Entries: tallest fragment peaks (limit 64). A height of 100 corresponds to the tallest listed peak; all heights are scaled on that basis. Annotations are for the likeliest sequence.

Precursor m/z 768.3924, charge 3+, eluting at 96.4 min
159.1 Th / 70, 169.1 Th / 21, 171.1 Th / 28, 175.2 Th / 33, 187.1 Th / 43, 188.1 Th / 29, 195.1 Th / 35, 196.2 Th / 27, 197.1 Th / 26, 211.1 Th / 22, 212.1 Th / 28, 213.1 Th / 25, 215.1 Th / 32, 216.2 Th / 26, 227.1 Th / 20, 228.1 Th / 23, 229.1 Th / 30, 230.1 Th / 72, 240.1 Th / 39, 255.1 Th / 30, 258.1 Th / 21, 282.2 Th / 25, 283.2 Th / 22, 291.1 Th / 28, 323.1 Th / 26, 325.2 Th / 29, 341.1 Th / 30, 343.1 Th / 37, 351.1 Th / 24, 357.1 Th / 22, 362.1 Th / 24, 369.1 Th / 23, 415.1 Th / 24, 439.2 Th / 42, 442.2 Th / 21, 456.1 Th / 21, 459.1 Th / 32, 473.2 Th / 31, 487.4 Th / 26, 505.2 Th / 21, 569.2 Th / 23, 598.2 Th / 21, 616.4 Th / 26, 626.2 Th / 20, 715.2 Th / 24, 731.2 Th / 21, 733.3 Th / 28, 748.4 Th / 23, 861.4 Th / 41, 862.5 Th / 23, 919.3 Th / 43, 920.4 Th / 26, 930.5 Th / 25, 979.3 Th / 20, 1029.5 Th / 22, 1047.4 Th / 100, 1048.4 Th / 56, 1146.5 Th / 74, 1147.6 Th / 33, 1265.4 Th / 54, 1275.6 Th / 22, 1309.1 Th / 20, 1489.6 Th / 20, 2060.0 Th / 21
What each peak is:
ion	m/z
y3 +GSK	291.1
y7	748.4
y8 +L	861.4
y9 +W	1047.4
y10 +V	1146.5
b4	473.2
b8	930.5
b9 +V	1029.5
y6-NH3	616.4
y7-NH3	731.2
b4-NH3	456.1
immonium W	159.1
y8 isotope	862.5
y9 isotope	1048.4
y10 isotope	1147.6
ID: NTKETQIDVQVWLDREGGSK
Reliability: 0.90
Mods: none
Mass error: +0.0 ppm
Share of listed intensity explained: 30%
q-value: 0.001
Taxon: Escherichia coli
Order not shown by the fragments: N1-E4, T5-D8, D14-G17, G18-K20

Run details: This sample is of Escherichia coli origin. Experimental condition: material: cells. Digest: trypsin. Acquisition instrument: Orbitrap Fusion Lumos. Fragments were measured at unit resolution, so match them within 0.5 m/z.